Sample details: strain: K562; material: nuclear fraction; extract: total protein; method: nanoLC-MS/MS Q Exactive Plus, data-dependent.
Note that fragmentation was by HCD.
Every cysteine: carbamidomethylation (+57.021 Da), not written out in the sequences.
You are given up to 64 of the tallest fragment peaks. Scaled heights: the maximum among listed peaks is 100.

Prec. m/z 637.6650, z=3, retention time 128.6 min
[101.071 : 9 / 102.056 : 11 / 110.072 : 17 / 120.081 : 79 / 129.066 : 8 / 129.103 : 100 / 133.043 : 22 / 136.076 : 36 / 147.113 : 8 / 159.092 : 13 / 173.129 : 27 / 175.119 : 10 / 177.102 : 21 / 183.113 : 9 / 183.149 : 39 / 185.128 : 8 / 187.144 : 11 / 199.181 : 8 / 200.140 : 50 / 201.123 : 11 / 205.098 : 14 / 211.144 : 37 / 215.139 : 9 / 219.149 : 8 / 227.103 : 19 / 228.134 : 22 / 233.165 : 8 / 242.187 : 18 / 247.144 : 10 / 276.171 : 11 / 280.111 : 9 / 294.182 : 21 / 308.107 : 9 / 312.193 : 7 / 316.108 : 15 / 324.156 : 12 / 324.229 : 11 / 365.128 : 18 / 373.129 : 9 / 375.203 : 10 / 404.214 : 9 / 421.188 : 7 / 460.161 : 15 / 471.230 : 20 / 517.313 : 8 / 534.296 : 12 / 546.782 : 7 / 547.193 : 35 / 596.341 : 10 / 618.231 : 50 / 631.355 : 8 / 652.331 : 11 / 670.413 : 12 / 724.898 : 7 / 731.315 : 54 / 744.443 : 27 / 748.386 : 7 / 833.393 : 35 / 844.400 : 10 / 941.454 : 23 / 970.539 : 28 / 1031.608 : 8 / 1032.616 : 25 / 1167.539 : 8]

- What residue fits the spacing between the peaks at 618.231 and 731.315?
  The spacing comes out at 113.084. That corresponds to leucine or isoleucine (L/I), residue mass 113.084.

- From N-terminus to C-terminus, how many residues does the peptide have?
  The peptide has 17 residues.

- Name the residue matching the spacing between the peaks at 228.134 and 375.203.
  The difference is 147.069, which corresponds to phenylalanine (F), residue mass 147.068.

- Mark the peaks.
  {"imm. Q": 101.071, "imm. E": 102.056, "imm. H": 110.072, "imm. F": 120.081, "imm. C(cam)": 133.043, "internal LP-CO": 183.149, "internal LA": 185.128, "a2": 200.140, "internal LP": 211.144, "internal PE": 227.103, "b2": 228.134, "internal FK": 276.171, "y2": 316.108, "internal PEP": 324.156, "internal PLL": 324.229, "y3": 373.129, "b3": 375.203, "y4": 460.161, "y9(2+)": 471.230, "internal LFKQ": 517.313, "b9(2+)": 534.296, "y5": 547.193, "y6": 618.231, "b5": 631.355, "y7": 731.315, "b6": 744.443, "y8": 844.400, "y9": 941.454, "b8": 970.539, "y11": 1167.539}

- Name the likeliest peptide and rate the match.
  1. NLFKQLPEPLLASSGHC (secure)

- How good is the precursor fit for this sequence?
  The calculated value is m/z 637.6646, and the resulting error is +0.6 ppm.

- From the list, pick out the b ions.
  b2, b3, b5, b6, b8 and b9.